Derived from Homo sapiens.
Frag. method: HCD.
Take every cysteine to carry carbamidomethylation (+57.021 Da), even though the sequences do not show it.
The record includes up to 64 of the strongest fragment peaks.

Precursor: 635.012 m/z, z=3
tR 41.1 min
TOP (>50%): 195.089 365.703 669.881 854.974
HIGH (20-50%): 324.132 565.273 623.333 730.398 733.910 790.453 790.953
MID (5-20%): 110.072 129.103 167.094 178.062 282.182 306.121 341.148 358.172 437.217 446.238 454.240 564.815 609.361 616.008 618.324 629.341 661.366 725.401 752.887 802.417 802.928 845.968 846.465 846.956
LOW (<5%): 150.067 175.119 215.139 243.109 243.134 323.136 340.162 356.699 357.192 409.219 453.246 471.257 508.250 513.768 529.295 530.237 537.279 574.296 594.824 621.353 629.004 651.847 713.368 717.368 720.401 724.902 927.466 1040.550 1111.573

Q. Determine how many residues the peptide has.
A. 17 residues.

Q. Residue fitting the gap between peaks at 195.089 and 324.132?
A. The separation is 129.043, consistent with glutamate (E) at residue mass 129.043.

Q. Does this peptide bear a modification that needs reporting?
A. No.

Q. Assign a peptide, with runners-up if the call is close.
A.
* GHELQPLAIVDQRPSSR (0.99)

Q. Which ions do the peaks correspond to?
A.
mz,ion
110.072,imm(H)
167.094,a2
175.119,y1
195.089,b2
215.139,EL-28 internal
243.134,EL internal
282.182,PLA internal
306.121,b3-18
324.132,b3
356.699,y6-18(2+)
357.192,y6-17(2+)
365.703,y6(2+)
409.219,a4
437.217,b4
446.238,y4
508.250,HELQ internal
529.295,y9(2+)
537.279,a5
564.815,y10(2+)
565.273,b5
609.361,PLAIVD internal
616.008,y16(3+)
621.353,y11(2+)
629.004,p-18(3+)
629.341,p-17(3+)
661.366,y12-17(2+)
669.881,y12(2+)
713.368,y6-17
720.401,b13-18(2+)
724.902,y13-18(2+)
725.401,y13-17(2+)
730.398,y6
733.910,y13(2+)
790.453,y14(2+)
790.953,y14(2+) isotope
845.968,y15-18(2+)
846.465,y15-17(2+)
854.974,y15(2+)
927.466,y8-17
1040.550,y9-17